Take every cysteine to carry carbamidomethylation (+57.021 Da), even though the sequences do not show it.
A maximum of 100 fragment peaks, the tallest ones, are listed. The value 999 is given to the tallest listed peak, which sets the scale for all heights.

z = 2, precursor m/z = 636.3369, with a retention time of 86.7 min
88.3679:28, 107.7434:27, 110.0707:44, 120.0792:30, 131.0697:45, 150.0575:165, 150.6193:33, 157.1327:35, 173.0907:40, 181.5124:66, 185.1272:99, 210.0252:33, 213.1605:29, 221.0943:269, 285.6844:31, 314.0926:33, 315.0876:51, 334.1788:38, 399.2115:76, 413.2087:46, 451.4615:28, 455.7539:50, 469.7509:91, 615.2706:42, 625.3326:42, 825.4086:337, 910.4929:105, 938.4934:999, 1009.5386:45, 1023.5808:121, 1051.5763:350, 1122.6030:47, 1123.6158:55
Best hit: AEEREPLIIAM (very strong, 99%)
PTMs: none
Error: +0.1 ppm
Matched intensity: 80%
From protein: Importin-8 (IPO8, O15397)
Position in protein: 165-175
Species: Homo sapiens
Measured neutral mass: 1270.659 Da
Peptide ends: one end was not made by the enzyme
Peak labels: y1 = 150.0575, y2 = 221.0943, y3 = 334.1788, b5 = 615.2706, b7 = 825.4086, b7++ = 413.2087, b8 = 938.4934, b8++ = 469.7509, b9 = 1051.5763, b10 = 1122.6030, a2 = 173.0907, a8 = 910.4929, a9 = 1023.5808, internal-IA-CO = 157.1327, internal-IA = 185.1272, b10 isotope = 1123.6158

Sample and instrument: The sample comes from Homo sapiens. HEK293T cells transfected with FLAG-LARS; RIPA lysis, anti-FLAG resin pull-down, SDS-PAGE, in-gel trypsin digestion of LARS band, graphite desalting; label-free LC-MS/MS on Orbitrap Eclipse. Sample conditions: strain: HEK293T; material: cells; genotype: overexpression of FLAG-tagged LARS; extract: anti-FLAG affinity purification, in-gel digest of LARS band. The protease used was trypsin. Spectra from Orbitrap Eclipse.